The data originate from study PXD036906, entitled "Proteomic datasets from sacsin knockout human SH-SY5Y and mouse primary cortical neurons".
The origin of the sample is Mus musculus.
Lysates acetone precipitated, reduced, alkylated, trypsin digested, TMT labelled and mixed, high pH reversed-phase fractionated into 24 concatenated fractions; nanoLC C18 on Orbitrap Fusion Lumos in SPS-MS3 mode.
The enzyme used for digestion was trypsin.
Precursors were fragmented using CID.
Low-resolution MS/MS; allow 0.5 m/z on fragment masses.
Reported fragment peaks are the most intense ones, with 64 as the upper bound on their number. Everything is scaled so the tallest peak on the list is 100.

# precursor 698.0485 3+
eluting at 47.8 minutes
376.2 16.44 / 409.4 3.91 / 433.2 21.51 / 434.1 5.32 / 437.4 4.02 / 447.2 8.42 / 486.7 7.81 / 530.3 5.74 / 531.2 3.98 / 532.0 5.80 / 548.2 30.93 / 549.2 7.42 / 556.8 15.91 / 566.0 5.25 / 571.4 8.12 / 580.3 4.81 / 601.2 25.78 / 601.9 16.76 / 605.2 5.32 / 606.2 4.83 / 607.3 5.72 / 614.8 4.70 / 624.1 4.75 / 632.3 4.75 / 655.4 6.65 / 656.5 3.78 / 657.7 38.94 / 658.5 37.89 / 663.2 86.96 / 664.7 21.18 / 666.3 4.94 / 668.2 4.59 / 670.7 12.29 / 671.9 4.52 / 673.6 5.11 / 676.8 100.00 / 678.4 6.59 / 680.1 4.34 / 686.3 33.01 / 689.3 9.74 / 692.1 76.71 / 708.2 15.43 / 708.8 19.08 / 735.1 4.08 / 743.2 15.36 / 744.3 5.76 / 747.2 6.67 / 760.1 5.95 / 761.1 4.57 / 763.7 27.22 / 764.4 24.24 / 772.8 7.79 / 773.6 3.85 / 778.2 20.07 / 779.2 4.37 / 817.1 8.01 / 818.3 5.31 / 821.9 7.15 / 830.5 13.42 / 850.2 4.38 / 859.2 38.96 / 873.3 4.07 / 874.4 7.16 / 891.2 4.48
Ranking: {"(tmt)-QLSAGANTSAALTEDGK(tmt)": "90%"}
Precursor error: +1.1 ppm; Intensity explained: 40%; Backbone bonds with an ion: 7 of 16; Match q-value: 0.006; Protein match: X-linked retinitis pigmentosa GTPase regulator (Rpgr, Q9R0X5); Location: 144-160; Protein's organism: Mus musculus; Residues whose order the peaks leave open: Q1-G5, A6-A11
Peak assignments: 376.2 -> y1, 433.2 -> y2, 434.1 -> y2 isotope, 548.2 -> y3, 549.2 -> y3 isotope, 556.8 -> b10-H2O^2+, 601.2 -> b11^2+, 657.7 -> b12^2+, 686.3 -> b5, 692.1 -> precursor-H2O^3+, 708.8 -> b13^2+, 778.2 -> y5, 779.2 -> y5 isotope, 830.5 -> b15^2+, 859.2 -> b16^2+, 874.4 -> y6-NH3